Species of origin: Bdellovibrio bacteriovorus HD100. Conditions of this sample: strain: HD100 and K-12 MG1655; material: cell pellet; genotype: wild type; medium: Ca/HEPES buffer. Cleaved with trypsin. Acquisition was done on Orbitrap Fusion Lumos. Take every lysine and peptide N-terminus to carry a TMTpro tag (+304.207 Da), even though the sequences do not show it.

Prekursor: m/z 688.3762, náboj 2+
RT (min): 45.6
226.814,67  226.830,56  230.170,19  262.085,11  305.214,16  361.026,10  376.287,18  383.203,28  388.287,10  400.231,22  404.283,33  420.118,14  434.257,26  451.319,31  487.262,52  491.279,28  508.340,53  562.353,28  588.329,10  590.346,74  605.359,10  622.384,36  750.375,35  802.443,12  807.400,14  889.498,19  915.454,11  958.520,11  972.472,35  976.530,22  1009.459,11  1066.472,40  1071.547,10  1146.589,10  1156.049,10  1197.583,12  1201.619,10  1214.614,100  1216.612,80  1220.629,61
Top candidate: VGIDAESPGAR - firm, 98%
Molecular formula: C52[13C]7H99N15[15N]2O20 | Mass error: -3.6 ppm | Explained intensity: 23% | Bonds covered: 4 of 10 | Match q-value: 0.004 | From protein: Cell wall surface anchor family protein (Bd3266, Q6MIA1) | Position in protein: 1020-1030 | Neutral mass: 1374.738 Da
Peak assignments: 305.214 is intact tag, 376.287 is a1, 383.203 is y4-NH3, 400.231 is y4, 404.283 is b1, 487.262 is y5, 889.498 is b6, 915.454 is y9, 958.520 is b7-H2O, 972.472 is y10, 976.530 is b7